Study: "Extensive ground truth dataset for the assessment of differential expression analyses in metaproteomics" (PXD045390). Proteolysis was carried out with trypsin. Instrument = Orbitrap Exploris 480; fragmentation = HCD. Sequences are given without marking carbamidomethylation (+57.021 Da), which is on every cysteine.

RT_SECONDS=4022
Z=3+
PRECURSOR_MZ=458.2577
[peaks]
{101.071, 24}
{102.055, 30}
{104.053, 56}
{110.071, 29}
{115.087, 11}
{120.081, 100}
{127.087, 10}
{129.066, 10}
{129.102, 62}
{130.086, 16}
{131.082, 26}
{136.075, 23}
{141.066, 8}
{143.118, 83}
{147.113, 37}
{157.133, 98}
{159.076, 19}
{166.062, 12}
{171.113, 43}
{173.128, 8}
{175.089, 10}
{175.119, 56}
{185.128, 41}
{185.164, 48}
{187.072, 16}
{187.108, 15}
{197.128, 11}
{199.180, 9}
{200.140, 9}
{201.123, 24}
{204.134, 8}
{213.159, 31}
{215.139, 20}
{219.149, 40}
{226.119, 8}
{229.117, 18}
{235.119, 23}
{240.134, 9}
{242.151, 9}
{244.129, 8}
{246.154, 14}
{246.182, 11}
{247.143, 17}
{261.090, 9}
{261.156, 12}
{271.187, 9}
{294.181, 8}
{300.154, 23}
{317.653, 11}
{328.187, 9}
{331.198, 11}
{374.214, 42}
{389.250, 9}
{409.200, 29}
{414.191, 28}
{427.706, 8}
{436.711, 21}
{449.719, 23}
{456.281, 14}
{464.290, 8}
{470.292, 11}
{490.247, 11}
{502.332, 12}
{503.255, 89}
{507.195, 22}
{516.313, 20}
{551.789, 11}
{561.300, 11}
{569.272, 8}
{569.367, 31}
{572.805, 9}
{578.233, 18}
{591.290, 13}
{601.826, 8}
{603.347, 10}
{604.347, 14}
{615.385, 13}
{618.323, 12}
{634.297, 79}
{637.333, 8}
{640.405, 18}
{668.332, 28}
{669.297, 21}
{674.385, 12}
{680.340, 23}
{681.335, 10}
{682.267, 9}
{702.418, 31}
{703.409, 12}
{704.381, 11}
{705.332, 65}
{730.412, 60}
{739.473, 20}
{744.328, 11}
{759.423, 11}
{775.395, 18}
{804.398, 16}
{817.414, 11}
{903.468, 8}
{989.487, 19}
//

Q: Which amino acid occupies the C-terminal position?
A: That is arginine (R).

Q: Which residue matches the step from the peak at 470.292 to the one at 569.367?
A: The peaks are 99.075 apart, matching valine (V) with residue mass 99.068.

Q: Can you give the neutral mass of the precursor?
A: In daltons, 1371.751, from (m/z − 1.00728) × 3.

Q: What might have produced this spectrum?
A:
1. IDKLVVAMEQAR (99%)

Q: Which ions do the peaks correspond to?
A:
Q immonium 101.071
E immonium 102.055
M immonium 104.053
y1 175.119
a2 201.123
b2 229.117
y2 246.154
y5++ 317.653
y3 374.214
int(DKLV) 456.281
b4 470.292
y4 503.255
b5 569.367
y5 634.297
y6 705.332
b7 739.473
y7 804.398
y8 903.468

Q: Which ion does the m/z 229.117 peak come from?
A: The peak at m/z 229.117 comes from b2, that is, the first 2 residues (ID), charge 1+.

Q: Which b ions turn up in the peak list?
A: b2, b4, b5 and b7.